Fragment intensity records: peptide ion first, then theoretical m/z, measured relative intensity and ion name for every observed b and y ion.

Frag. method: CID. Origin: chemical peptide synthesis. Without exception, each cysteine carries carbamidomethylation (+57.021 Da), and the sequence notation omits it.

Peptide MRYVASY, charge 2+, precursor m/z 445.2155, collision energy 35
182.0812:62% y1
269.1132:63% y2
288.1489:7% b2
340.1503:28% y3
354.6785:8% b6^2
379.6952:6% y6^2
439.2187:3% y4
451.2122:2% b3
550.2806:46% b4
602.2820:8% y5
621.3177:81% b5
708.3497:100% b6
758.3832:5% y6

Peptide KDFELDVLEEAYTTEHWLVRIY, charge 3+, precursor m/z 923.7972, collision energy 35
295.1652:4% y2
332.2130:1% y5^2
374.6792:1% b6^2
391.1976:2% b3
424.2134:2% b7^2
425.2527:2% y6^2
451.2664:20% y3
480.7555:5% b8^2
493.7822:11% y7^2
520.2402:10% b4
545.2768:2% b9^2
550.3348:16% y4
558.3035:6% y8^2
608.8273:4% y9^2
609.7981:6% b10^2
633.3243:11% b5
645.3167:10% b11^2
659.3511:8% y10^2
663.4188:30% y5
726.8483:10% b12^2
740.8828:13% y11^2
748.3512:20% b6
776.4014:46% y12^2
777.3721:17% b13^2
827.8960:4% b14^2
840.9227:10% y13^2
847.4196:19% b7
849.4981:40% y6
892.4172:31% b15^2
905.4440:100% y14^2
960.5037:16% b8
961.9860:20% y15^2
986.5571:23% y7
1011.5202:25% y16^2
1053.9863:12% b17^2
1069.0337:27% y17^2
1089.5463:13% b9
1110.5284:16% b18^2
1115.5996:12% y8
1125.5757:37% y18^2
1160.0626:16% b19^2
1190.0970:14% y19^2
1216.6473:13% y9
1218.5889:8% b10
1238.1132:23% b20^2
1263.6312:45% y20^2
1289.6260:8% b11
1294.6552:12% b21^2
1317.6949:13% y10
1321.1447:45% y21^2
1452.6893:6% b12
1480.7583:8% y11
1551.7954:6% y12
1553.7369:2% b13
1680.8380:2% y13
1783.8273:2% b15
1809.8806:2% y14

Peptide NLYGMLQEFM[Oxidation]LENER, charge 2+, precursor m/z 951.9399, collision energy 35
304.1616:5% y2
391.1976:12% b3
418.2045:34% y3
448.2191:4% b4
547.2471:30% y4
579.2595:14% b5
660.3311:49% y5
662.8137:4% y10^2
692.3436:19% b6
728.3340:2% y11^2
756.8447:5% y12^2
807.3665:43% y6
820.4022:18% b7
838.3763:100% y13^2
894.9184:5% y14^2
1083.4775:58% y8
1096.5132:16% b9
1211.5361:74% y9
1243.5486:21% b10
1324.6201:45% y10
1356.6327:18% b11
1455.6606:10% y11
1485.6753:27% b12
1512.6821:37% y12
1599.7181:8% b13
1675.7455:5% y13
1728.7607:5% b14

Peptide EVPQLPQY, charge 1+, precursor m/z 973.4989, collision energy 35
310.1397:3% y2
520.2766:85% y4
664.3665:24% b6
792.4250:100% b7

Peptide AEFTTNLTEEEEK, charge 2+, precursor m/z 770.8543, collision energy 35
276.1554:4% y2
348.1554:7% b3
405.1980:8% y3
449.2031:9% b4
534.2406:25% y4
546.7564:2% y9^2
550.2507:6% b5
597.2802:2% y10^2
663.2832:30% y5
664.2937:15% b6
670.8145:100% y11^2
735.3358:7% y12^2
764.3309:21% y6
777.3777:4% b7
877.4149:31% y7
878.4254:15% b8
991.4578:50% y8
1007.4680:9% b9
1092.5055:45% y9
1136.5106:9% b10
1193.5532:35% y10
1265.5532:7% b11
1340.6216:16% y11
1394.5958:6% b12

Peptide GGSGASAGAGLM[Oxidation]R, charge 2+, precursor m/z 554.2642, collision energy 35
202.0822:1% b3
259.1037:1% b4
310.6629:1% y6^2
346.1814:6% y7^2
417.1729:10% b6
425.2160:3% y9^2
453.7267:10% y10^2
488.2100:12% b7
492.2599:4% y4
497.2427:17% y11^2
525.7535:3% y12^2
545.2314:50% b8
563.2970:60% y5
691.3556:100% y7
849.4247:11% y9
906.4462:5% y10

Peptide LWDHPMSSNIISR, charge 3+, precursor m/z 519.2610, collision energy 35
175.1190:3% y1
244.6632:2% y4^2
262.1510:13% y2
300.1707:15% b2
301.6847:3% y5^2
345.2007:2% y6^2
375.2350:78% y3
388.7167:1% y7^2
390.6785:5% b6^2
415.1976:2% b3
434.1945:3% b7^2
454.2369:11% y8^2
477.7105:4% b8^2
488.3191:17% y4
502.7633:17% y9^2
534.7320:19% b9^2
552.2565:10% b4
571.2928:5% y10^2
591.2740:35% b10^2
602.3621:8% y5
628.8062:100% y11^2
647.8161:6% b11^2
649.3093:7% b5
689.3940:3% y6
691.3321:2% b12^2
721.8459:57% y12^2
776.4261:7% y7
780.3497:3% b6
867.3818:2% b7
954.4138:3% b8
1004.5193:4% y9
1068.4568:13% b9
1181.5408:2% b10